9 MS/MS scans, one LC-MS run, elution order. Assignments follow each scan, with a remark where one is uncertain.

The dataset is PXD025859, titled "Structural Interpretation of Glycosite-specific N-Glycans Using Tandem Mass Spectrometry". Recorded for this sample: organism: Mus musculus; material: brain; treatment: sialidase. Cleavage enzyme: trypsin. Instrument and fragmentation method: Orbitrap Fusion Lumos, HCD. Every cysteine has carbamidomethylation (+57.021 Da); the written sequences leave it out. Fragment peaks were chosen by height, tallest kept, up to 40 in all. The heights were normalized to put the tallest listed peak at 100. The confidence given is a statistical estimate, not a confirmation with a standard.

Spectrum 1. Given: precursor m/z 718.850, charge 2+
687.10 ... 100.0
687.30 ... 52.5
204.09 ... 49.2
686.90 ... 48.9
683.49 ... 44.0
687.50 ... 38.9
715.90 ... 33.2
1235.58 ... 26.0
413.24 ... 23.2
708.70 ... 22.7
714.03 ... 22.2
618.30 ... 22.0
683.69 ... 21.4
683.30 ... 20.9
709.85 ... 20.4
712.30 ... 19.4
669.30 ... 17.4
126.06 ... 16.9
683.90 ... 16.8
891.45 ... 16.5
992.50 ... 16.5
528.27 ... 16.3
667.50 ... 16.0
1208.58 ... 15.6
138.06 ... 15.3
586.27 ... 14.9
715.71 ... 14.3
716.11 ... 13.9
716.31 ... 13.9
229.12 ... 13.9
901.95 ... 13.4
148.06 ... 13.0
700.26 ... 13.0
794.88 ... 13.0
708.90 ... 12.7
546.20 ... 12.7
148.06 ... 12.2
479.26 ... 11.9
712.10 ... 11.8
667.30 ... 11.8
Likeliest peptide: VESETGSTGALETR
Conf.: 80%
Other contenders: another sequence or form (confidence 20%)
Peak annotations: precursor-H2O(2+) (709.85), y9 (891.45), y10 (992.50), y12 (1208.58), b2 (229.12)

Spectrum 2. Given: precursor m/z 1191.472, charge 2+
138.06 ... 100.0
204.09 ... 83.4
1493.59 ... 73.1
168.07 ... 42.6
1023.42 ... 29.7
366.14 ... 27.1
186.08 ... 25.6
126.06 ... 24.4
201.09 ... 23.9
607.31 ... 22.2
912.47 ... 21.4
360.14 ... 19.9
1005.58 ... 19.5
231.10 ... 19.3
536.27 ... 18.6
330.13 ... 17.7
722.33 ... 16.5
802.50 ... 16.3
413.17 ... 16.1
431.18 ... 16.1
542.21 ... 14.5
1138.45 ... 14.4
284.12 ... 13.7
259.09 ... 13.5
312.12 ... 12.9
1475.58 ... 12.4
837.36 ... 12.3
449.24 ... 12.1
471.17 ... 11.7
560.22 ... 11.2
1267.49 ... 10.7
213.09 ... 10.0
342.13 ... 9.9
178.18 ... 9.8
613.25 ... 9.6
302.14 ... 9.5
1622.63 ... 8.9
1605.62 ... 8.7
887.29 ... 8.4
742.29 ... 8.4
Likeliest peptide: AETEEAEEPEEDGEDN[+0.9840]ASGSASK
Conf.: 99%
Other contenders: n/a
Modified residues: deamidation on N16; Calculated monoisotopic mass: 2380.9150 Da; Bonds covered: 14 of 22
Peak annotations: y15 (1493.59), y11 (1023.42), b2 (201.09), y7 (607.31), internal ETE (360.14), internal ET (231.10), y6 (536.27), internal EEA (330.13), y8 (722.33), b4-H2O (413.17), b4 (431.18), b5-H2O (542.21), y12 (1138.45), b3-H2O (284.12), internal EE (259.09), internal EEA-H2O (312.12), y15-H2O (1475.58), y9 (837.36), y5 (449.24), internal PEED (471.17), b5 (560.22), y13 (1267.49), internal ET-H2O (213.09), internal ETE-H2O (342.13), b6-H2O (613.25), b3 (302.14), y16 (1622.63), b7-H2O (742.29)

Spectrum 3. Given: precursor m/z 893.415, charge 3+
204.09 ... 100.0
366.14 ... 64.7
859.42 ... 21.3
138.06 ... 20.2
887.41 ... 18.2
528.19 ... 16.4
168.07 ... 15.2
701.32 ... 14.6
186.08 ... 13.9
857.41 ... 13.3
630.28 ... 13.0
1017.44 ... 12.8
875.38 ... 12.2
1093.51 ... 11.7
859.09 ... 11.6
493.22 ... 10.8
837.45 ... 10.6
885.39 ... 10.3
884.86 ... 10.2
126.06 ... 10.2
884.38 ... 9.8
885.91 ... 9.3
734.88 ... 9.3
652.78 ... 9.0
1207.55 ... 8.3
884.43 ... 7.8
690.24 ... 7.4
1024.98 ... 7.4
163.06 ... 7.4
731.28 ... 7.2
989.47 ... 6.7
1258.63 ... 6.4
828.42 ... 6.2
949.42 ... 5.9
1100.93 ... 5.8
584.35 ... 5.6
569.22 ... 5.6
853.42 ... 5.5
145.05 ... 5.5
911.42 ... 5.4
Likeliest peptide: PNTTNLRPTTYDTWCGVAHGCTR
Conf.: 90%
Other contenders: n/a
Modified residues: only the fixed ones; Calculated monoisotopic mass: 2677.2126 Da; Bonds covered: 6 of 22
Peak annotations: precursor-H2O(3+) (887.41), y6 (701.32), y8 (857.41), y5 (630.28), y9 (1017.44), b19(2+) (1093.51), y4 (493.22), y11(2+) (652.78), b18(2+) (1024.98), b17(2+) (989.47), b15(2+) (911.42)

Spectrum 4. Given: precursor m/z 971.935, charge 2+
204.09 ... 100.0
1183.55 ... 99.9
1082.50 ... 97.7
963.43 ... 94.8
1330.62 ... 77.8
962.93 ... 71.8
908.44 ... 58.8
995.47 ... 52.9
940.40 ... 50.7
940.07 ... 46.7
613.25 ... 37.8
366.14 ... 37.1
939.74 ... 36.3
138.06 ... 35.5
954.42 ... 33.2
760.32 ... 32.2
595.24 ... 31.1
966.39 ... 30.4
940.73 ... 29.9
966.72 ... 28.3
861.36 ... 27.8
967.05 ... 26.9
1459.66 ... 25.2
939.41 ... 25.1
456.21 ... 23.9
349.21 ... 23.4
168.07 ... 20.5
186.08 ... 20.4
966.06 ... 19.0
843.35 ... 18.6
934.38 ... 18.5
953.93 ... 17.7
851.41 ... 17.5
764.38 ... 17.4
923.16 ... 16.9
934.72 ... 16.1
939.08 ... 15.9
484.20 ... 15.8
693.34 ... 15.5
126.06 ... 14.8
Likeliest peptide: SEN[-17.0265]GLEFTSSGSANTETTK
Conf.: 70%
Other contenders: another sequence or form (confidence 30%)
Peak annotations: y12 (1183.55), y11 (1082.50), precursor-NH3(2+) (963.43), y13 (1330.62), precursor-H2O(2+) (962.93), y9 (908.44), y10 (995.47), b6 (613.25), b7 (760.32), b6-H2O (595.24), b8 (861.36), y14 (1459.66), a5 (456.21), y3 (349.21), b8-H2O (843.35), y8 (851.41), y7 (764.38), b5 (484.20), y6 (693.34)

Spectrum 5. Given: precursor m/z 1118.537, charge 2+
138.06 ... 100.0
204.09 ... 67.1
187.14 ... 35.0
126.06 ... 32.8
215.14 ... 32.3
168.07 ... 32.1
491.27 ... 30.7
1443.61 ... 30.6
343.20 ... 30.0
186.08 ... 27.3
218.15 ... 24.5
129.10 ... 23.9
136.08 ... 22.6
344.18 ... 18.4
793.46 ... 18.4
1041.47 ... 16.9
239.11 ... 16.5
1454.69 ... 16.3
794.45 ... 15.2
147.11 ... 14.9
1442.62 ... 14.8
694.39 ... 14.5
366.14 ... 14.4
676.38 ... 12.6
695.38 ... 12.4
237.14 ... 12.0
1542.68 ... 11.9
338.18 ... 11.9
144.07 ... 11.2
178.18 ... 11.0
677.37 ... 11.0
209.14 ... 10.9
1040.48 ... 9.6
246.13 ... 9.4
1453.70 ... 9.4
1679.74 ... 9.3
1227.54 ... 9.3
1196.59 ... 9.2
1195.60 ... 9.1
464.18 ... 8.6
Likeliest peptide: TLQITHVSEADSGNYQ[+0.9840]CIAK
Conf.: 75%
Other contenders: TLQITHVSEADSGN[+0.9840]YQCIAK (confidence 20%)
The peaks do not settle the modification site.
Peak annotations (best match): a2 (187.14), b2 (215.14), y4 (491.27), y13 (1443.61), b3 (343.20), y2 (218.15), y1-H2O (129.10), Y immonium (136.08), b7 (793.46), y9 (1041.47), internal TH (239.11), y1 (147.11), b6 (694.39), b6-H2O (676.38), internal HV (237.14), y14 (1542.68), internal THV (338.18), b6-NH3 (677.37), internal HV-CO (209.14), b14 (1453.70), y15 (1679.74), y11 (1227.54), b11 (1195.60), internal GNYQ[+0.9840] (464.18)

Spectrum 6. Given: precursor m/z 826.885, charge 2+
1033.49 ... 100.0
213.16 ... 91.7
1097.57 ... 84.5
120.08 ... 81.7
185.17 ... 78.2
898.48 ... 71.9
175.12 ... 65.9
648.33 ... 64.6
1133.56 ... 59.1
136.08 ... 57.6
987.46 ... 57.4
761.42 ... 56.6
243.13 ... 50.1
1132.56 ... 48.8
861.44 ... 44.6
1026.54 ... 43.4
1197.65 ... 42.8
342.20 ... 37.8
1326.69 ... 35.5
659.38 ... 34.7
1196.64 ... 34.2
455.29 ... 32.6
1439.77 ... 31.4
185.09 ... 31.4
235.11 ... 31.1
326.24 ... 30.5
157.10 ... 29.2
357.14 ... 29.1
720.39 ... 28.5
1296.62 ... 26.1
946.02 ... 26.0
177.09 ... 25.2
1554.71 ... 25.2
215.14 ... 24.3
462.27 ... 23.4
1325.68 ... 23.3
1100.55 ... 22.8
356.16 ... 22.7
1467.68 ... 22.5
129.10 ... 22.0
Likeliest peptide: LTGFHETSNINDFSA
Conf.: 80%
Other contenders: another sequence or form (confidence 20%)
Peak annotations: F immonium (120.08), b9 (987.46), y2 (177.09), b2 (215.14), b10 (1100.55)

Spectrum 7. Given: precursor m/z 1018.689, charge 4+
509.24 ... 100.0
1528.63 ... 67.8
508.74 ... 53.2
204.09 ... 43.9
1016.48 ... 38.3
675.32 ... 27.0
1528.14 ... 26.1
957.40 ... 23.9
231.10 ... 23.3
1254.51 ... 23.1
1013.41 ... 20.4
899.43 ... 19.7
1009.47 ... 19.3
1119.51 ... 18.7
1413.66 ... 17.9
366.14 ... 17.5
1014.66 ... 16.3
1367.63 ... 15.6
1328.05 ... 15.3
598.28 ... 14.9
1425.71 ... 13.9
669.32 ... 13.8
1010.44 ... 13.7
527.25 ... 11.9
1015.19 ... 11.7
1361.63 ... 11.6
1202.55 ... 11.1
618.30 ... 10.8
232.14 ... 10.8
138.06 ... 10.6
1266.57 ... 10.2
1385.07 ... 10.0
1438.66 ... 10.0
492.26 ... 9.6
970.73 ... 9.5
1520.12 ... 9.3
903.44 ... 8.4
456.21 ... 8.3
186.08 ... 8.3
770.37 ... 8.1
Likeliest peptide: DN[+0.9840]SGSHGSPTSGMLHGVFFSCNTEFNTGQ[+0.9840]PPQDSPYGR
Conf.: 25%
Other contenders: DNSGSHGSPTSGMLHGVFFSCN[+0.9840]TEFNTGQ[+0.9840]PPQDSPYGR (confidence 20%); another sequence or form (confidence 55%)
The peaks do not settle the modification site.
Peak annotations (best match): b29(2+) (1528.63), y9(2+) (508.74), y9 (1016.48), b27(3+) (957.40), b24(2+) (1254.51), b25(2+) (1328.05), y11 (1202.55), y2 (232.14), b26(2+) (1385.07), y4 (492.26), b29-NH3(2+) (1520.12)

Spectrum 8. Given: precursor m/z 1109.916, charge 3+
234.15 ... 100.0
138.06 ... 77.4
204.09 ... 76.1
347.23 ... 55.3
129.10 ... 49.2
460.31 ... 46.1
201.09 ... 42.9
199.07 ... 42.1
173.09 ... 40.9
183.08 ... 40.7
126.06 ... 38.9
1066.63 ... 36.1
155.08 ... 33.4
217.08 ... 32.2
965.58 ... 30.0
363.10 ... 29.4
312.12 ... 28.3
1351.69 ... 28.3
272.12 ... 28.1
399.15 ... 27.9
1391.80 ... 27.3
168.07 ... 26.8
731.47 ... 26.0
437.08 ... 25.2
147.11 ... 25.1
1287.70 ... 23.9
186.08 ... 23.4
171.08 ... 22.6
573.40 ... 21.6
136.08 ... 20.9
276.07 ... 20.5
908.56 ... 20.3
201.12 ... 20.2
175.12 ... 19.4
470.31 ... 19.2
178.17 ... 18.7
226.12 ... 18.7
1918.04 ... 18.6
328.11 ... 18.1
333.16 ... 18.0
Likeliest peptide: GVN[+0.9840]IGGAGSYIYEKPQTEAPQ[+0.9840]VTGPIEVPVVR
Conf.: 75%
Other contenders: another sequence or form (confidence 25%)
Peak annotations: a2 (129.10), y10 (1066.63), y9 (965.58), b3 (272.12), y13 (1391.80), Y immonium (136.08), y8 (908.56), y1 (175.12), y4 (470.31), y18 (1918.04)

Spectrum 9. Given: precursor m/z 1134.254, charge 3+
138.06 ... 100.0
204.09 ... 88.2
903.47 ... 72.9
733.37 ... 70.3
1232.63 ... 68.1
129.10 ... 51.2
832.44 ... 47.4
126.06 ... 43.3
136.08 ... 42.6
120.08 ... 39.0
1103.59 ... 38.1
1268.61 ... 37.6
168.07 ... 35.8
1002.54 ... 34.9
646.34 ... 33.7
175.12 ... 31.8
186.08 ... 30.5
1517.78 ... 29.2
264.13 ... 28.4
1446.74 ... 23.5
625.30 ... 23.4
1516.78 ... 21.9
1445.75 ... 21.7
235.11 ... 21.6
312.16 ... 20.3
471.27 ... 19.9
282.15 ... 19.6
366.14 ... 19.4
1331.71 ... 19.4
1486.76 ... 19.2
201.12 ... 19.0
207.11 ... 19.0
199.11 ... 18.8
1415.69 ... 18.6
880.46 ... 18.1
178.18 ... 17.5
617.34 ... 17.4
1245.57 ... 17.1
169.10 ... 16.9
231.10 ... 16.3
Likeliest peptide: no peptide assigned